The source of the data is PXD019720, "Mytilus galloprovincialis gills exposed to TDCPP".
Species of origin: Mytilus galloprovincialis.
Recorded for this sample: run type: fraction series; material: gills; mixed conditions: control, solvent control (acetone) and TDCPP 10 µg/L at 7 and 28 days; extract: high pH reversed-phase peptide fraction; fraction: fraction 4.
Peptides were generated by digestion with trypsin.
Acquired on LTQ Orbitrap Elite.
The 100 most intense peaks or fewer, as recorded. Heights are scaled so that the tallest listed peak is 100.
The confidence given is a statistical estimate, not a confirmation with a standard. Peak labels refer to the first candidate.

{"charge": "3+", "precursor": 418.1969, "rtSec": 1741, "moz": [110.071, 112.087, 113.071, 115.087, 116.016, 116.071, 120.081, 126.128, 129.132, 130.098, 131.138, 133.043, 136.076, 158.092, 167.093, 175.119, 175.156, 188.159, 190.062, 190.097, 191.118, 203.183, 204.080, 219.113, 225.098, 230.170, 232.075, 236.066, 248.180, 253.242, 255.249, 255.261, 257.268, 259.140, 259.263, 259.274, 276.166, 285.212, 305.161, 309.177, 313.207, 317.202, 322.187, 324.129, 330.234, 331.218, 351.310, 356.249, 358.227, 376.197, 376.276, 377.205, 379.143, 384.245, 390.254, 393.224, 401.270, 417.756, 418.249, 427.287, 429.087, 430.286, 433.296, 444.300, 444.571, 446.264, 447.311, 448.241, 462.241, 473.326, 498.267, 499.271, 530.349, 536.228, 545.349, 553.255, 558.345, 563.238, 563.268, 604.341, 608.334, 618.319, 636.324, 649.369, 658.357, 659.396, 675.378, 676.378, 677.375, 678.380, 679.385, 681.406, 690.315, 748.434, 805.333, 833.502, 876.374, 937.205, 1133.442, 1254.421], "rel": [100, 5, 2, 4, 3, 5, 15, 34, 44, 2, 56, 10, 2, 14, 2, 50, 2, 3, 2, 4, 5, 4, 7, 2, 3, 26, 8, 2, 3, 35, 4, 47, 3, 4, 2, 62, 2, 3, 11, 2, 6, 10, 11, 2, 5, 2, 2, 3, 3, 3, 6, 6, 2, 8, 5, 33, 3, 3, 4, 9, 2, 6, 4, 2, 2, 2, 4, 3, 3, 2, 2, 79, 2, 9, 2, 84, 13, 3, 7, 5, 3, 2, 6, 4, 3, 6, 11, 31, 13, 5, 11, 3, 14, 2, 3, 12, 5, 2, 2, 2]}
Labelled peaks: 110.071 (immonium H), 112.087 (immonium R-NH3), 120.081 (immonium F), 126.128 (reporter), 129.132 (reporter), 131.138 (reporter), 133.043 (immonium C(cam)), 158.092 (y1-NH3+), 175.119 (y1+), 230.170 (intact tag), 305.161 (y2-NH3+), 322.187 (y2+), 324.129 (int ADH), 376.197 (y3-NH3+), 377.205 (b1+), 379.143 (int C[+57.0215]AF), 384.245 (b2-CH4SO+), 393.224 (y3+), 448.241 (b2+), 499.271 (b3-CH4SO+), 536.228 (y4-NH3+), 553.255 (y4+), 563.268 (b3+), 690.315 (y5+), 805.333 (y6+), 876.374 (y7+)
Best match: [+229.1629]-M[+15.9949]ADHC[+57.0215]AFR
ID confidence: 99%
Alternative assignments: n/a
Modifications: a TMT 6/10/11-plex tag on the N-terminus, oxidation on M1 and carbamidomethylation on C5
Chemical formula: C49[13C]4H82N15[15N]O15S2
Precursor error: -0.2 ppm
Protein: Uncharacterized protein (MGAL_10B042003, A0A8B6BYF3)
Order not shown by the fragments: none